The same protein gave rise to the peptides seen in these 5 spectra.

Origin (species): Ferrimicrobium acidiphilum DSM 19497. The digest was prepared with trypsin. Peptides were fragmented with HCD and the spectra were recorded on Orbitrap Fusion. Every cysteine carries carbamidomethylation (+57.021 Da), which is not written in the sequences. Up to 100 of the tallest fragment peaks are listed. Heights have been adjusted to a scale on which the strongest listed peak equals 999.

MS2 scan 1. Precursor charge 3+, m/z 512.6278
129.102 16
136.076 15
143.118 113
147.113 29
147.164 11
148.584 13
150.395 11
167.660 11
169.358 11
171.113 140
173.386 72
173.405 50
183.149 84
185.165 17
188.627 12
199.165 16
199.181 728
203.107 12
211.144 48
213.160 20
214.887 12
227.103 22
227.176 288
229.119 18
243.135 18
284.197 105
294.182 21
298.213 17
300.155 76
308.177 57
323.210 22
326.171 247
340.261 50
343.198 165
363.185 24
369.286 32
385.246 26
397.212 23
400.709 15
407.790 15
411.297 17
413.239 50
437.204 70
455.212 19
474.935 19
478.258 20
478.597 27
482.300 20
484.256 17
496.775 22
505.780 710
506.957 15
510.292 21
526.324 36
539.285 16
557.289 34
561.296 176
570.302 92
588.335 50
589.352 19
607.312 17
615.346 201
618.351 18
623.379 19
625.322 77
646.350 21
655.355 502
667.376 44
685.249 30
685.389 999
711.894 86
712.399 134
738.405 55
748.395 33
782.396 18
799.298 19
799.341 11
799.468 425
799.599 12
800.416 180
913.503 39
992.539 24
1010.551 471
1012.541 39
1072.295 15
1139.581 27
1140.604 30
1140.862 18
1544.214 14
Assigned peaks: 147.113 = y1 +K, 363.185 = y3 +SE, 588.335 = y5 +PK, 685.389 = y6 +P, 343.198 = y6(2+), 800.416 = y7 +D, 400.709 = y7(2+), 913.503 = y8 +I, 1010.551 = y9 +P, 505.780 = y9(2+), 570.302 = y10(2+) +E, 655.355 = y12(2+) +GL, 711.894 = y13(2+) +L, 474.935 = y13(3+), 227.176 = b2 +LL, 284.197 = b3 +G, 526.324 = b5 +LE, 623.379 = b6 +P, 129.102 = y1-H2O, 667.376 = y6-H2O, 992.539 = y9-H2O, 496.775 = y9-H2O(2+), 561.296 = y10-H2O(2+), 646.350 = y12-H2O(2+), 199.181 = a2, 506.957 = prec-NH3(3+), 143.118 = internal LG-CO, 171.113 = internal LG, 183.149 = internal PI-CO, 211.144 = internal PI, 227.103 = internal EP, 229.119 = internal ID, 243.135 = internal LE, 300.155 = internal GLE, 323.210 = internal PPK, 326.171 = internal PID, 397.212 = internal GLEP, 413.239 = internal LGLE, 455.212 = internal EPID, 539.285 = internal PPKSE, 712.399 = y13(2+) isotope
Peptide matches:
1. LLGLEPIDPPKSEK | firm

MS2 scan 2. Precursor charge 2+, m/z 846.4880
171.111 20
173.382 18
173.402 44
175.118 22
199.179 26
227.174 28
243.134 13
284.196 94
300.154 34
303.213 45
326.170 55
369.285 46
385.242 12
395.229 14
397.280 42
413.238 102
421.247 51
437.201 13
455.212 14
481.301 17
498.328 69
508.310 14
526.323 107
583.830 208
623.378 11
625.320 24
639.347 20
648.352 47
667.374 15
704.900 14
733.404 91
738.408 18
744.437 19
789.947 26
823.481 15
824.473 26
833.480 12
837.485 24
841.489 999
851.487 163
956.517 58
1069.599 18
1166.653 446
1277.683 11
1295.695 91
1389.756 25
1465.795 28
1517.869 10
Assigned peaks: 175.118 = y1 +R, 303.213 = y2 +K, 744.437 = y6, 841.489 = y7 +P, 421.247 = y7(2+), 956.517 = y8 +D, 1069.599 = y9 +I, 1166.653 = y10 +P, 583.830 = y10(2+), 1295.695 = y11 +E, 648.352 = y11(2+), 704.900 = y12(2+) +L, 1465.795 = y13 +G, 733.404 = y13(2+), 789.947 = y14(2+) +L, 227.174 = b2 +LL, 284.196 = b3 +G, 397.280 = b4 +L, 526.323 = b5 +E, 623.378 = b6 +P, 851.487 = b8 +ID, 1389.756 = b13, 1517.869 = b14 +K, 823.481 = y7-H2O, 824.473 = y7-NH3, 1277.683 = y11-H2O, 639.347 = y11-H2O(2+), 508.310 = b5-H2O, 833.480 = b8-H2O, 199.179 = a2, 369.285 = a4, 498.328 = a5, 837.485 = prec-H2O(2+), 171.111 = internal LG, 243.134 = internal LE, 300.154 = internal GLE, 326.170 = internal PID, 413.238 = internal LGLE, 455.212 = internal EPID, 667.374 = internal PPKSEK
Peptide matches:
1. LLGLEPIDPPKSEKR | firm

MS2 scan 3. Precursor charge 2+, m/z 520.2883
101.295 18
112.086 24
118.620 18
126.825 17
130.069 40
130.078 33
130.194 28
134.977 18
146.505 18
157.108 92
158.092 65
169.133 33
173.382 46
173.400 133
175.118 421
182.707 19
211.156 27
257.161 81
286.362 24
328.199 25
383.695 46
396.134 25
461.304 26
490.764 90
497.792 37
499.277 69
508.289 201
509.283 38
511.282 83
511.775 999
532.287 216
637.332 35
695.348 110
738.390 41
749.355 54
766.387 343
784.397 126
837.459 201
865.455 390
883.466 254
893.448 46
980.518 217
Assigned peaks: 175.118 = y1 +R, 508.289 = y4 +YAV, 637.332 = y5 +E, 784.397 = y6 +F, 883.466 = y7 +V, 532.287 = b4, 695.348 = b5 +Y, 766.387 = b6 +A, 383.695 = b6(2+), 865.455 = b7 +V, 157.108 = y1-H2O, 158.092 = y1-NH3, 257.161 = y2-NH3, 328.199 = y3-NH3, 749.355 = b6-NH3, 738.390 = a6, 837.459 = a7, 511.282 = prec-H2O(2+), 511.775 = prec-NH3(2+), 112.086 = imm R-NH3
Peptide matches:
1. RVFEYAVR | firm

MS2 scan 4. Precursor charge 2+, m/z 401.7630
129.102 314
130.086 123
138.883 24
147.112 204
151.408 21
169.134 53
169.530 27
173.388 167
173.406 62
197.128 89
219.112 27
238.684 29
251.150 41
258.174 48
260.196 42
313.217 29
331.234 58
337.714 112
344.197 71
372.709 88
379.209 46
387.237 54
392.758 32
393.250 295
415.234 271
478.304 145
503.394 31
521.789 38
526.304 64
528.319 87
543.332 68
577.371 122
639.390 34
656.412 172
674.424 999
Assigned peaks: 147.112 = y1 +K, 260.196 = y2 +L, 331.234 = y3 +A, 478.304 = y4 +F, 577.371 = y5 +V, 674.424 = y6 +P, 337.714 = y6(2+), 543.332 = b5, 656.412 = b6 +L, 129.102 = y1-H2O, 130.086 = y1-NH3, 526.304 = b5-NH3, 639.390 = b6-NH3, 392.758 = prec-H2O(2+), 393.250 = prec-NH3(2+), 169.134 = internal PV-CO, 197.128 = internal PV, 219.112 = internal FA, 344.197 = internal PVF, 415.234 = internal PVFA, 528.319 = internal PVFAL
Peptide matches:
1. KPVFALK | firm

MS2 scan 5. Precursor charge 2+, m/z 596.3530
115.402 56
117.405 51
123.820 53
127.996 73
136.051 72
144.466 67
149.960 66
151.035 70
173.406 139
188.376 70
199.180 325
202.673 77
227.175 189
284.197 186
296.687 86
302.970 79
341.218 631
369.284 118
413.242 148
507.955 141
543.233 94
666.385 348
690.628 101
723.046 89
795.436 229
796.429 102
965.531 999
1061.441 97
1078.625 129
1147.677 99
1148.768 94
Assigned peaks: 341.218 = y3 +PPK, 666.385 = y6 +PID, 965.531 = y9 +GLE, 1078.625 = y10 +L, 227.175 = b2 +LL, 284.197 = b3 +G, 199.180 = a2, 413.242 = internal LGLE
Peptide matches:
1. LLGLEPIDPPK | firm

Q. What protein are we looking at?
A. Cytochrome c oxidase subunit 1 (ctaD2, A0A0D8FS82).

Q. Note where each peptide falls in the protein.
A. LLGLEPIDPPK (96-106), LLGLEPIDPPKSEK (96-109), LLGLEPIDPPKSEKR (96-110), KPVFALK (369-375), RVFEYAVR (543-550).

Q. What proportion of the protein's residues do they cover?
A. In residues: 30 of 649, or 5%.